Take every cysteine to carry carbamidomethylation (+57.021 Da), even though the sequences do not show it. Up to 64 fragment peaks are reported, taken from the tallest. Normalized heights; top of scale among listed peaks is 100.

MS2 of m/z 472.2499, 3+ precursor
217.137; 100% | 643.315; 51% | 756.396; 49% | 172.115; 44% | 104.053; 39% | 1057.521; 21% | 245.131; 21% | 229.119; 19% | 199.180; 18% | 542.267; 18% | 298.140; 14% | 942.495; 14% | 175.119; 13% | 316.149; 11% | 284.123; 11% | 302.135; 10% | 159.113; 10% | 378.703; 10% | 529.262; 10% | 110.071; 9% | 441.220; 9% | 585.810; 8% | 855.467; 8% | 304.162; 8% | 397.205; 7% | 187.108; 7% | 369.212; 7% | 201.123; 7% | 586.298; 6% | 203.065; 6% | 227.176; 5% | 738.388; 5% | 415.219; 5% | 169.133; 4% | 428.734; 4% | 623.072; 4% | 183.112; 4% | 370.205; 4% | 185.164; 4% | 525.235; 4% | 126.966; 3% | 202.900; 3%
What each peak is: y1 +R 175.119, y2 +E 304.162, y3 +H 441.220, y4 +T 542.267, y5 +T 643.315, y6 +L 756.396, y6^2 378.703, y7 +V 855.467, y8 +S 942.495, y9 +D 1057.521, y9^2 529.262, y10^2 +L 585.810, b2 +ML 245.131, y4-NH3 525.235, y6-H2O 738.388, a2 217.137, internal SV-CO 159.113, internal SV 187.108, internal LL-CO 199.180, internal LD-CO 201.123, internal DS 203.065, internal LL 227.176, internal LD 229.119, internal DSV-H2O 284.123, internal LDS-H2O 298.140, internal DSV 302.135, internal LDS 316.149, internal LDSV 415.219, M immonium 104.053, H immonium 110.071
Sequences that fit:
1. MLLDSVLTTHER (prob. 0.99)
Mods: none; Elemental formula: C60H103N17O20S; Calculated mass: 1413.7286 Da; Precursor error: -0.5 ppm; Intensity explained: 84%; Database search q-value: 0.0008; Neutral mass: 1413.728 Da; Residues whose order the peaks leave open: M1-L2

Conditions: This sample is of Homo sapiens origin. Recorded for this sample: material: cell line lysate, R-catcher-enriched proteins; treatment: R-catcher pull-down (N-terminal arginylation binder); extract: whole-protein tryptic digest, high-pH RPLC fractionated; fraction: high-pH fraction 02. enzyme=trypsin. For these measurements the instrument was Q Exactive and fragmentation was done by HCD.